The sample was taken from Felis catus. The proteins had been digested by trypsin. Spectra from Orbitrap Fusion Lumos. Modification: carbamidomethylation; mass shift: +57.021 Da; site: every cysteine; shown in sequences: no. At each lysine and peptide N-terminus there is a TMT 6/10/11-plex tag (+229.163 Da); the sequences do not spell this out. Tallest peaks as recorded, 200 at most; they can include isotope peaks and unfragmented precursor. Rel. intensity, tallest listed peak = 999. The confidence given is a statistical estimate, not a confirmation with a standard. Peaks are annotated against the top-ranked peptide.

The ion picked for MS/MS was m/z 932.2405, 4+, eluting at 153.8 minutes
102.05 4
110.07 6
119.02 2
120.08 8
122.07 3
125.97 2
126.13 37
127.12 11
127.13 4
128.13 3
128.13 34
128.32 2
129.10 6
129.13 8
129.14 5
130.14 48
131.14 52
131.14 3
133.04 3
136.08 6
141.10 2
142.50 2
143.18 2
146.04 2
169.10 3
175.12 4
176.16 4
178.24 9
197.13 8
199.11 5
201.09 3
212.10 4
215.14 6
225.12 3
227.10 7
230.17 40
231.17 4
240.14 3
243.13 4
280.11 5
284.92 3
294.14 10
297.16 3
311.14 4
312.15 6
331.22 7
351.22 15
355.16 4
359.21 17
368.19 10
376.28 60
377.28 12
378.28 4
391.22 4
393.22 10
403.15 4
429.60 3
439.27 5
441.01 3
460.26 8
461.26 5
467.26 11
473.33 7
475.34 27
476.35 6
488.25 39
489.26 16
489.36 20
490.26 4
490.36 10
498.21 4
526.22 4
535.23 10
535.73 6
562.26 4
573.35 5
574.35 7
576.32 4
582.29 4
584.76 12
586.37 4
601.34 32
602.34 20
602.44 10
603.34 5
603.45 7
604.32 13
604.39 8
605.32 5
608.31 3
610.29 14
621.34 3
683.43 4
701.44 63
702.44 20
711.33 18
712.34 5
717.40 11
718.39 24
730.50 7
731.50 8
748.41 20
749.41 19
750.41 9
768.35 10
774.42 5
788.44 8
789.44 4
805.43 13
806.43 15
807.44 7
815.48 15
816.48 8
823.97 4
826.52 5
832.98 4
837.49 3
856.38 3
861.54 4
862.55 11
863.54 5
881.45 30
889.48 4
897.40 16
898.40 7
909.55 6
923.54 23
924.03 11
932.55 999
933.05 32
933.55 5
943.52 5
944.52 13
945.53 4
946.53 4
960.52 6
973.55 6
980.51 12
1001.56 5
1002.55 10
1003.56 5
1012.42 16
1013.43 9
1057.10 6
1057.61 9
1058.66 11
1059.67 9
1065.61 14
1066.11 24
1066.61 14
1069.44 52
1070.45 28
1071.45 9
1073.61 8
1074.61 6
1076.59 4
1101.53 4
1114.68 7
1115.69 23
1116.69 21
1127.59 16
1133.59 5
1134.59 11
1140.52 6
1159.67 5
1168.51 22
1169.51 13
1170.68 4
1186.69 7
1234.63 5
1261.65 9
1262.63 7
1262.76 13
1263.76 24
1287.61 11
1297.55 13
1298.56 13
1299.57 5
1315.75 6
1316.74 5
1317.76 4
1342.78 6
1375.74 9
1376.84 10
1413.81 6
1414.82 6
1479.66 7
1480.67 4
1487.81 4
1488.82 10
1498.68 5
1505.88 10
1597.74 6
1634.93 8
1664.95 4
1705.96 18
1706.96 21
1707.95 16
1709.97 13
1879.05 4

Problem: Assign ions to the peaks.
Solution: 102.05 is immonium E; 110.07 is immonium H; 126.13 is reporter; 127.12 is reporter; 127.13 is reporter; 128.13 is reporter; 128.13 is reporter; 129.13 is reporter; 129.14 is reporter; 130.14 is reporter; 131.14 is reporter; 131.14 is reporter; 133.04 is immonium C(cam); 136.08 is immonium Y; 230.17 is cleaved tag; 231.17 is cleaved tag M+1; 240.14 is PAA internal; 297.16 is PAAG internal; 351.22 is y(4)(2+); 368.19 is PAAGA internal; 376.28 is y(1); 377.28 is y(1) M+1; 378.28 is y(1) M+2; 403.15 is TGED internal; 467.26 is PAAGAV internal; 475.34 is y(2); 476.35 is y(2) M+1; 582.29 is a(3); 586.37 is y(3)-H2O; 604.39 is y(3); 610.29 is b(3); 683.43 is y(4)-H2O; 701.44 is y(4); 702.44 is y(4) M+1; 711.33 is b(4); 712.34 is b(4) M+1; 768.35 is b(5); 815.48 is y(5); 816.48 is y(5) M+1; 823.97 is y(13)-NH3(2+); 897.40 is b(6); 898.40 is b(6) M+1; 944.52 is y(6); 945.53 is y(6) M+1; 946.53 is y(6) M+2; 1012.42 is b(7); 1013.43 is b(7) M+1; 1057.10 is y(19)-NH3(2+); 1057.61 is y(7); 1065.61 is y(19)(2+); 1066.11 is y(19)(2+) M+1; 1066.61 is y(19)(2+) M+2; 1069.44 is b(8); 1070.45 is b(8) M+1; 1071.45 is b(8) M+2; 1140.52 is a(9); 1168.51 is b(9); 1169.51 is b(9) M+1; 1170.68 is y(8); 1297.55 is b(10); 1298.56 is b(10) M+1; 1299.57 is b(10) M+2; 1342.78 is y(10); 1413.81 is y(11); 1414.82 is y(11) M+1; 1479.66 is b(12)-H2O; 1480.67 is b(12)-H2O M+1

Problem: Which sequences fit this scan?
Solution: CGYTGEDGVEISVPAAGAVHLATALLENPEVK - almost certain, 99%